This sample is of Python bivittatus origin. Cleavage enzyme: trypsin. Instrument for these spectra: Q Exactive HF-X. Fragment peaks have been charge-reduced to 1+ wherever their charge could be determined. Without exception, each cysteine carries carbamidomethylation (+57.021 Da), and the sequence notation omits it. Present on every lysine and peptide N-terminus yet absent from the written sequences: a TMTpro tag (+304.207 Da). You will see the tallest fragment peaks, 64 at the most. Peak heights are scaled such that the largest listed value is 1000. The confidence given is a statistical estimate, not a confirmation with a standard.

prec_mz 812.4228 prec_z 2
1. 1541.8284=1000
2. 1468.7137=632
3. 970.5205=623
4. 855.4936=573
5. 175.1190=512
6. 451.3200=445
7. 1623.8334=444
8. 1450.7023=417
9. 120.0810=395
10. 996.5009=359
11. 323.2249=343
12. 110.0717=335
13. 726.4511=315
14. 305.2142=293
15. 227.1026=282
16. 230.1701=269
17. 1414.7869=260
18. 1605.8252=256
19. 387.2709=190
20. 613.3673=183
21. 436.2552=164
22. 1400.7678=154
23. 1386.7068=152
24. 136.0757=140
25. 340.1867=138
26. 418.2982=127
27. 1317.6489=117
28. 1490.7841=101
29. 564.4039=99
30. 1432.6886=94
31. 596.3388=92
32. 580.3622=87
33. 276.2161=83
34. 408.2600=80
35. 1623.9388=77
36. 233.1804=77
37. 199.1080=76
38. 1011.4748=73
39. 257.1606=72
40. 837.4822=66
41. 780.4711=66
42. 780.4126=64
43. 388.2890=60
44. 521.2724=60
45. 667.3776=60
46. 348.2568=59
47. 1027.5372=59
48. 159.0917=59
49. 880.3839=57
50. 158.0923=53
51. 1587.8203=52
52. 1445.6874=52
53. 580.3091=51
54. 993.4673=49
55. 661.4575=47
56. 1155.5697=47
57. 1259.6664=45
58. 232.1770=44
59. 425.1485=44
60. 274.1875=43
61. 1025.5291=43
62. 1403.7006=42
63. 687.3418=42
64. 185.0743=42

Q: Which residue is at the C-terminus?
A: R, arginine.

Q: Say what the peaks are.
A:
- y1-17, 158.0923
- immonium W, 159.0917
- y1, 175.1190
- y2-17, 257.1606
- y2, 274.1875
- whole tag, 305.2142
- internal ELP, 340.1867
- y3, 387.2709
- a1, 408.2600
- b1, 436.2552
- y5-17, 596.3388
- y5, 613.3673
- y6, 726.4511
- y7-18, 837.4822
- y7, 855.4936
- b4-18, 880.3839
- y8, 970.5205
- b5-18, 993.4673
- b5, 1011.4748
- p, 1623.8334

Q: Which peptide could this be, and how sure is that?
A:
1) MW[Dioxidation]DELPEIVR 85%

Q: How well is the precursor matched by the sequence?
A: Theory gives m/z 812.4222; the error is then +0.7 ppm.

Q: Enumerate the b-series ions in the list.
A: b1 and b5.

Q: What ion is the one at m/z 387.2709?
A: m/z 387.2709 is y3: the last 3 residues (IVR), charge 1+.

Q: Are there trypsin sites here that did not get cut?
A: Count: 0.